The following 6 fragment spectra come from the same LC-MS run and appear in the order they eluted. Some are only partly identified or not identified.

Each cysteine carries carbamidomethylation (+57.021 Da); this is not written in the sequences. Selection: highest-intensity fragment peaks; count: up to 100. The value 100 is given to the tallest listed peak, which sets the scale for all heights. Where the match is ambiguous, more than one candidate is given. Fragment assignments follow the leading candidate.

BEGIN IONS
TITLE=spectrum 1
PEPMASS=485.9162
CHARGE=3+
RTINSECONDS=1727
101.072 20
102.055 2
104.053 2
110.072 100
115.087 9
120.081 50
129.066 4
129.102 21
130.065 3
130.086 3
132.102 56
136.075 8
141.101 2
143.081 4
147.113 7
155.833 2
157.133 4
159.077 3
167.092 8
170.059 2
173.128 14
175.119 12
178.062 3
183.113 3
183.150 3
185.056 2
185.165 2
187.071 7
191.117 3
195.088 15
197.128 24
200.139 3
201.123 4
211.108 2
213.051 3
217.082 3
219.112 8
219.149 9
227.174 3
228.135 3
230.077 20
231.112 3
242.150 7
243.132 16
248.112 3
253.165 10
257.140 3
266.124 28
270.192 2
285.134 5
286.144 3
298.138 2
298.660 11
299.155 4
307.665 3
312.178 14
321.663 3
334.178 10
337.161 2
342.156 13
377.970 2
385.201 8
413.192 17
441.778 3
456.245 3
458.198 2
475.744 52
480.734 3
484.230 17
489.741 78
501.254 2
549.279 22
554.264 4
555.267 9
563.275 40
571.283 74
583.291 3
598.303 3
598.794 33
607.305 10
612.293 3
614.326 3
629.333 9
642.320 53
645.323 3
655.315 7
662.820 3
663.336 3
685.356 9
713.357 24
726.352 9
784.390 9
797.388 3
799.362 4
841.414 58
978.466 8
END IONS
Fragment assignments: 132.102 y1 | 270.192 b2 | 571.283 b5 | 286.144 b5++ | 642.320 b6 | 321.663 b6++ | 713.357 b7 | 784.390 b8 | 841.414 b9 | 978.466 b10 | 489.741 b10++ | 563.275 b11++ | 598.794 b12++ | 662.820 b13++ | 242.150 y2-H2O | 243.132 y2-NH3 | 598.303 y5-NH3 | 655.315 y6-NH3 | 726.352 y7-NH3 | 797.388 y8-NH3 | 253.165 b2-NH3 | 480.734 b10-H2O++ | 614.326 a6 | 115.087 AA-CO internal | 129.066 AG internal | 143.081 AA internal | 159.077 DA-CO internal | 167.092 GH-CO internal | 187.071 DA internal | 191.117 FA-CO internal | 195.088 GH internal | 219.112 FA internal | 257.140 HF-CO internal | 266.124 AGH internal | 285.134 HF internal | 337.161 AAGH internal | 342.156 GHF internal | 413.192 AGHF internal | 458.198 RDAD internal | 484.230 HFAQ internal | 101.072 imm(Q) | 110.072 imm(H) | 120.081 imm(F)
Proposed peptide: LRDADAAAGHFAQI, 0.99
PTMs: none
Error: +0.1 ppm
Share of listed intensity explained: 69%
Protein: Soluble lytic murein transglycosylase SdpA (sdpA, A0A0H3C7P1)
Termini: one end was not made by the enzyme
Residues whose order the peaks leave open: L1-R2, D3-D5

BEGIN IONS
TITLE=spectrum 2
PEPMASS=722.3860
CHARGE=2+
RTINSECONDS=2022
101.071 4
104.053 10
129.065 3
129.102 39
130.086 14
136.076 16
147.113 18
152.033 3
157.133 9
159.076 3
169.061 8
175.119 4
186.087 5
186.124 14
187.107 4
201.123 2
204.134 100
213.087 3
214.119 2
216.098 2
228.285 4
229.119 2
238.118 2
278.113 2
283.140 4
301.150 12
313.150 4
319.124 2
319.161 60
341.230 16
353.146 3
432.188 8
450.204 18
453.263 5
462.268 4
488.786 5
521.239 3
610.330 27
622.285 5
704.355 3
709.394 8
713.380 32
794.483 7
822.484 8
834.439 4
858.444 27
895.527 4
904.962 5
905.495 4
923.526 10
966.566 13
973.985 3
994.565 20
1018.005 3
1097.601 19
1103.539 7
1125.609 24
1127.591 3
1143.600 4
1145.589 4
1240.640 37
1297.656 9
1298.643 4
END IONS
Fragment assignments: 147.113 y1 | 204.134 y2 | 319.161 y3 | 450.204 y4 | 521.239 y5 | 622.285 y6 | 834.439 y8 | 1103.539 y11 | 341.230 b3 | 610.330 b6 | 709.394 b7 | 822.484 b8 | 923.526 b9 | 462.268 b9++ | 994.565 b10 | 1125.609 b11 | 1240.640 b12 | 1297.656 b13 | 129.102 y1-H2O | 130.086 y1-NH3 | 186.124 y2-H2O | 187.107 y2-NH3 | 301.150 y3-H2O | 432.188 y4-H2O | 453.263 b9-H2O++ | 488.786 b10-H2O++ | 157.133 a2 | 794.483 a8 | 966.566 a10 | 713.380 prec-H2O++ | 104.053 imm(M)
Proposed peptide: AIRPGDVLTAMN(+0.98)GK, 0.99
PTMs: deamidation on N12
Error: +1.6 ppm
Share of listed intensity explained: 77%
Protein: Probable cytosol aminopeptidase (pepA, A0A0H3C759)
Residues whose order the peaks leave open: A1-R3, P4-D6

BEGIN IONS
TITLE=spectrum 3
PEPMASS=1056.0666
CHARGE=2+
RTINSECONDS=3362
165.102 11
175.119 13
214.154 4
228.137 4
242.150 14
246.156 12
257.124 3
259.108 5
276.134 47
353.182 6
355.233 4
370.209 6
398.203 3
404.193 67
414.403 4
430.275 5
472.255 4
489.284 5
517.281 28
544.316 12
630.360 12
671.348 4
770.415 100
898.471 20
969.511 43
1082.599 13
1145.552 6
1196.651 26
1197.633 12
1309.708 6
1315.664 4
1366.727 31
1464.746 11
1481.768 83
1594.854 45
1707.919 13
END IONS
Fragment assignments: 175.119 y1 | 246.156 y2 | 430.275 y4 | 544.316 y5 | 770.415 y7 | 898.471 y8 | 969.511 y9 | 1082.599 y10 | 1196.651 y11 | 1309.708 y12 | 1366.727 y13 | 1481.768 y14 | 1594.854 y15 | 1707.919 y16 | 276.134 b2 | 404.193 b3 | 517.281 b4 | 630.360 b5 | 1464.746 y14-NH3 | 259.108 b2-NH3 | 489.284 a4 | 214.154 QL-CO internal | 242.150 QL internal | 257.124 QQ internal | 355.233 QLL internal | 370.209 QQL internal
Proposed peptide: FQQLLN(+0.98)GLNIAQPENAIAR, 0.99
PTMs: deamidation on N6
Error: +0.7 ppm
Share of listed intensity explained: 92%
Protein: Carbamoyl phosphate synthase large chain (carB, Q9A4D6)
Residues whose order the peaks leave open: F1-Q2, P13-E14, A16-I17

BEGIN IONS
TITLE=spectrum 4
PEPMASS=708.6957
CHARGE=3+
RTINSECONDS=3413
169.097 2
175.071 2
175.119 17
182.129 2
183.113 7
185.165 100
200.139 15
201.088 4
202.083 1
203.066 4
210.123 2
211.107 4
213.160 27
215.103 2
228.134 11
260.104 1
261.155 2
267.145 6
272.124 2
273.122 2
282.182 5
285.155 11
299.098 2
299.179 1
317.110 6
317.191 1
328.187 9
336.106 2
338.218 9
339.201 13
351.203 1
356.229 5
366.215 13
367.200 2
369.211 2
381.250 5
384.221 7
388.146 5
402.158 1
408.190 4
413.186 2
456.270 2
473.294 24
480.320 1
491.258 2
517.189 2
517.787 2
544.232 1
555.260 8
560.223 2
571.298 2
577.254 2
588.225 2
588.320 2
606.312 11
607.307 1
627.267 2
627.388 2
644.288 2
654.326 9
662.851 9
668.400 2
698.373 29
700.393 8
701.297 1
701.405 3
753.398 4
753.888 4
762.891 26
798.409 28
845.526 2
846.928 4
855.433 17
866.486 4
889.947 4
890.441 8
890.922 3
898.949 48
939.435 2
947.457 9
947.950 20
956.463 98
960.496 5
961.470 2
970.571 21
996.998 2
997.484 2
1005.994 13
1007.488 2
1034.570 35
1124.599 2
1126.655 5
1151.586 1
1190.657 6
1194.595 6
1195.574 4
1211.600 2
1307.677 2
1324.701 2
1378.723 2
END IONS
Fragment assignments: 175.119 y1 | 473.294 y4 | 588.320 y5 | 701.405 y6 | 351.203 y6++ | 606.312 y10++ | 1324.701 y11 | 662.851 y11++ | 698.373 y12++ | 762.891 y13++ | 798.409 y14++ | 855.433 y15++ | 898.949 y16++ | 956.463 y17++ | 1005.994 y18++ | 213.160 b2 | 328.187 b3 | 456.270 y4-NH3 | 571.298 y5-NH3 | 960.496 y8-NH3 | 1194.595 y10-NH3 | 1307.677 y11-NH3 | 1378.723 y12-NH3 | 753.888 y13-H2O++ | 846.928 y15-NH3++ | 889.947 y16-H2O++ | 890.441 y16-NH3++ | 947.457 y17-H2O++ | 947.950 y17-NH3++ | 996.998 y18-H2O++ | 997.484 y18-NH3++ | 185.165 a2 | 175.071 DS-CO internal | 201.088 AE internal | 202.083 SN internal | 203.066 DS internal | 215.103 VD internal | 272.124 AEA internal | 273.122 SNA internal | 299.098 DSN-H2O internal | 317.110 DSN internal | 388.146 DSNA internal
Proposed peptide: LVDSNAEALSFFELDAARR, 0.99
PTMs: none
Error: +0.3 ppm
Share of listed intensity explained: 67%
Protein: Soluble lytic murein transglycosylase SdpA (sdpA, A0A0H3C7P1)
Termini: one end was not made by the enzyme
Residues whose order the peaks leave open: S10-E13, A16-R18

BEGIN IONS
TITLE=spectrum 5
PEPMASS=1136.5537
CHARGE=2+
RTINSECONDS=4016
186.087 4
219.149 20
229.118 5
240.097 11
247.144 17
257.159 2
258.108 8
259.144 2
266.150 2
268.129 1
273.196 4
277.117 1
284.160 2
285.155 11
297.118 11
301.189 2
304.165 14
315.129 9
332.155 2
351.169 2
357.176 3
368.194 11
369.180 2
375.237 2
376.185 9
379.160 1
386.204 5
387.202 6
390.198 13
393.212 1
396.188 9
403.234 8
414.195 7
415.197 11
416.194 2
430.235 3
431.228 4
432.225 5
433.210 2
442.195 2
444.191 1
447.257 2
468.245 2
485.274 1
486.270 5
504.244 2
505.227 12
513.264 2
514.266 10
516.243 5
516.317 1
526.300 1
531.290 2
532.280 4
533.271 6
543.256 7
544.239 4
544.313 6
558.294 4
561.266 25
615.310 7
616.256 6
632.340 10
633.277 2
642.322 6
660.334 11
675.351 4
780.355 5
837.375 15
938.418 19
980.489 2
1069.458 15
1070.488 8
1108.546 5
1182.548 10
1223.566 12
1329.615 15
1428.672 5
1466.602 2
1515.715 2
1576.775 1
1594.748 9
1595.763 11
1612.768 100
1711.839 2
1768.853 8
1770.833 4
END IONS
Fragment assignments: 390.198 y4 | 505.227 y5 | 633.277 y6 | 780.355 y7 | 837.375 y8 | 938.418 y9 | 1069.458 y10 | 1182.548 y11 | 1329.615 y12 | 1428.672 y13 | 1515.715 y14 | 1612.768 y15 | 1711.839 y16 | 1768.853 y17 | 247.144 b2 | 376.185 b3 | 504.244 b4 | 561.266 b5 | 660.334 b6 | 616.256 y6-NH3 | 1594.748 y15-H2O | 543.256 b5-H2O | 544.239 b5-NH3 | 642.322 b6-H2O | 219.149 a2 | 533.271 a5 | 632.340 a6 | 186.087 QG internal | 229.118 VE internal | 240.097 EQ-H2O internal | 258.108 EQ internal | 266.150 VPS-H2O internal | 284.160 VPS internal | 285.155 QGV internal | 297.118 EQG-H2O internal | 315.129 EQG internal | 357.176 VEQ internal | 414.195 VEQG internal | 431.228 PSVF internal | 447.257 SVFL internal | 544.313 PSVFL internal | 675.351 PSVFLM internal | 1595.763 y15-H2O isotope
Proposed peptide: FVEQGVPSVFLMTGFQN(+0.98)GGEK, 0.99
PTMs: deamidation on N17
Error: +2.1 ppm
Share of listed intensity explained: 72%
Protein: Aminopeptidase (CCNA_02933, A0A0H3CBT6)
Residues whose order the peaks leave open: F1-V2, G18-K21

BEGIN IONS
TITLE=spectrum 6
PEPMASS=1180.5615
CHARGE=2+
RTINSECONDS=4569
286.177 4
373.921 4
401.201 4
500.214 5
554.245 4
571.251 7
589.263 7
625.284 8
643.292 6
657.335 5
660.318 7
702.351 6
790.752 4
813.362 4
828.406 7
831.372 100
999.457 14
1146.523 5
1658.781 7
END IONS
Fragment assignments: 831.372 y8 | 999.457 y10 | 1146.523 y11 | 1658.781 y16 | 589.263 b6 | 702.351 b7 | 813.362 y8-H2O | 500.214 b5-H2O | 571.251 b6-H2O | 286.177 TLA internal | 401.201 DTLA internal | 554.245 PPTEE internal | 625.284 PPTEEA internal | 660.318 PMVANF internal
Proposed peptide: GMDTLALPMVANFPAPPTEEAST, 0.60

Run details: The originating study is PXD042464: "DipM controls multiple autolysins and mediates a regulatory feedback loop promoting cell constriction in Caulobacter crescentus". The sample was obtained from Caulobacter vibrioides. Enzyme: trypsin. Instrument used: Q Exactive Plus. Fragmentation used: HCD.